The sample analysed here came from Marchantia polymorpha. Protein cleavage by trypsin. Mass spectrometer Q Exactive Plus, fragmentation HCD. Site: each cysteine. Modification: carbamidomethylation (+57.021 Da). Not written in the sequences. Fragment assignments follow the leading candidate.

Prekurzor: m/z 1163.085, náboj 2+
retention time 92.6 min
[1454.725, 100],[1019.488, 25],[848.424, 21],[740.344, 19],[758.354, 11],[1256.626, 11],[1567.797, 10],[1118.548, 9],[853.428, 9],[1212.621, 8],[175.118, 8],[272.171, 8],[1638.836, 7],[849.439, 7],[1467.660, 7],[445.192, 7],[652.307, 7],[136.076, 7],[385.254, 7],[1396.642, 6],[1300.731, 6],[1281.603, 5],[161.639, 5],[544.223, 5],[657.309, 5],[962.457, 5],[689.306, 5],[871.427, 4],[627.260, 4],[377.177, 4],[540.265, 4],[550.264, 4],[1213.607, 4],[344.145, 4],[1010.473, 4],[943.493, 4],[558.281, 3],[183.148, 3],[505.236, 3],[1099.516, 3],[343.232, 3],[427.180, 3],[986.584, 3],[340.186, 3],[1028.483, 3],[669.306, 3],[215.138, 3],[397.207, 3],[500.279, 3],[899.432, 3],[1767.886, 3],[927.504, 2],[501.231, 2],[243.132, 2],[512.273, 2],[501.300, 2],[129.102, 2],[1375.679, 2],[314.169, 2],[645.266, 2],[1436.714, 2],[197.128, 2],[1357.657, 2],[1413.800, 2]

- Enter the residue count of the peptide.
  The peptide is 21 residues long.

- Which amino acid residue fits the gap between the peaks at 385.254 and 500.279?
  The gap equals 115.025 and corresponds to aspartate (D), which has a residue mass of 115.027.

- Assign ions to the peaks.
  175.118 is y1+ | 197.128 is b2-H2O+ | 215.138 is b2+ | 243.132 is IE internal | 272.171 is y2+ | 314.169 is IEA internal | 344.145 is IDD internal | 385.254 is y3+ | 427.180 is b4-H2O+ | 445.192 is b4+ | 500.279 is y4+ | 540.265 is b5-H2O+ | 558.281 is b5+ | 669.306 is b6-H2O+ | 740.344 is b7-H2O+ | 758.354 is b7+ | 853.428 is b8-H2O+ | 871.427 is b8+ | 943.493 is y8+ | 1256.626 is y11+ | 1357.657 is y12+ | 1436.714 is y13-H2O+ | 1454.725 is y13+ | 1567.797 is y14+ | 1638.836 is y15+ | 1767.886 is y16+

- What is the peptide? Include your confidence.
  TIDDIEALPTPSEWSGIDIPR
Probability correct: 99%
Other possibilities: none